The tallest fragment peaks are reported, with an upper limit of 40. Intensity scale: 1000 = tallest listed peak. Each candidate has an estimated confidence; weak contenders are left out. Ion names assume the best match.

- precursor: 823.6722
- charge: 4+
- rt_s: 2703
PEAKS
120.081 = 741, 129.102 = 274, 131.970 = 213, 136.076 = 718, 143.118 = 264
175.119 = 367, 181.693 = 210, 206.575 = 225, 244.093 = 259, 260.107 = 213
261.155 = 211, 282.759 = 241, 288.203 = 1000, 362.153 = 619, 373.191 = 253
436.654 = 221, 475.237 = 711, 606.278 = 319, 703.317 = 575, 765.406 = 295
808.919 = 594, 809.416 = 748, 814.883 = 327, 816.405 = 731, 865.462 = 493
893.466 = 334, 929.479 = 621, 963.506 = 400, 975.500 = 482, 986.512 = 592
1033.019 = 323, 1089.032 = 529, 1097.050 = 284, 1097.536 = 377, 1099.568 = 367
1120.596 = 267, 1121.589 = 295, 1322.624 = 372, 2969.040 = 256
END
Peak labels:
175.119  y_1
288.203  y_2
765.406  y_13++
808.919  y_14++
865.462  y_15++
975.500  y_17++
1033.019  y_18++
1097.050  y_19++
703.317  b_5
816.405  b_6
929.479  b_7
986.512  b_8
244.093  internal QD
120.081  Imm-F
136.076  Imm-Y
809.416  y_14++ M+1
Putative IDs:
1. [Acetyl]-RNDFQLIGIQDGYLSLLQDSGEVREDLR (prob. 30%)
Measured neutral mass: 3290.660 Da

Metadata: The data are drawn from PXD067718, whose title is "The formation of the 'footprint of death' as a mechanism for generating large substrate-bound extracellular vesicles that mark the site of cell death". The sample was taken from Homo sapiens. Experimental condition: strain: A431; treatment: BH3-mimetic cocktail (ABT-737 plus S63845); dose: 2.5 µM ABT-737, 0.5 µM S63845. The proteins were cleaved with trypsin. Instrument: Orbitrap Eclipse (fragmentation by HCD).